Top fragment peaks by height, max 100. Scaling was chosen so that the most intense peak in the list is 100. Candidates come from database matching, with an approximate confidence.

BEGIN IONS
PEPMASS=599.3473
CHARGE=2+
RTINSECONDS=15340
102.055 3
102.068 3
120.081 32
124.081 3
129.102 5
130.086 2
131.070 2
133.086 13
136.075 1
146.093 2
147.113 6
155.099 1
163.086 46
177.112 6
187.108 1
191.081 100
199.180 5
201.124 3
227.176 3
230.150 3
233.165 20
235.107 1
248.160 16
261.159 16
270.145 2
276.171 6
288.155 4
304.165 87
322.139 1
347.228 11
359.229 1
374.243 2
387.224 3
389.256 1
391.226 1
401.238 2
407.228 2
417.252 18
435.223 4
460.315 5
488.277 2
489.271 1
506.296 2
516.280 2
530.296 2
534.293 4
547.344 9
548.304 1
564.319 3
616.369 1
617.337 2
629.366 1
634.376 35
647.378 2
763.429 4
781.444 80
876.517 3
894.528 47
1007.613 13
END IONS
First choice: (carb)-FLLFSSLVTK
Confidence in the match: 99%
Not ruled out: none found
Formula: C58H92N12O15
Monoisotopic mass: 1196.6805 Da
Mass error: -0.4 ppm
Backbone bonds with an ion: 9 of 9
What each peak is: y1 (147.113), y2 (248.160), y3 (347.228), y4 (460.315), y5 (547.344), y6 (634.376), y7 (781.444), y7++ (391.226), y8 (894.528), y9 (1007.613), b1 (191.081), b2 (304.165), b3 (417.252), b4 (564.319), y1-H2O (129.102), y1-NH3 (130.086), y2-H2O (230.150), y6-H2O (616.369), y7-H2O (763.429), y8-H2O (876.517), a1 (163.086), a2 (276.171), a3 (389.256), internal-LL-CO (199.180), internal-SL (201.124), internal-LL (227.176), internal-LF-CO (233.165), internal-FS (235.107), internal-LF (261.159), internal-SSL-H2O (270.145), internal-SSL (288.155), internal-FSS (322.139), internal-LLF (374.243), internal-SSLV (387.224), internal-SLVT (401.238), internal-LFSS (435.223), Imm-F (120.081)

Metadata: This sample is of Homo sapiens origin. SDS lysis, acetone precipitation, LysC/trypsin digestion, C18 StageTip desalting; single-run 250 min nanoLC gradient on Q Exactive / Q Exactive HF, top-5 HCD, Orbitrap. Sample details: material: cell line; strain: 59M. The enzyme used for digestion was trypsin. Fragmentation = HCD.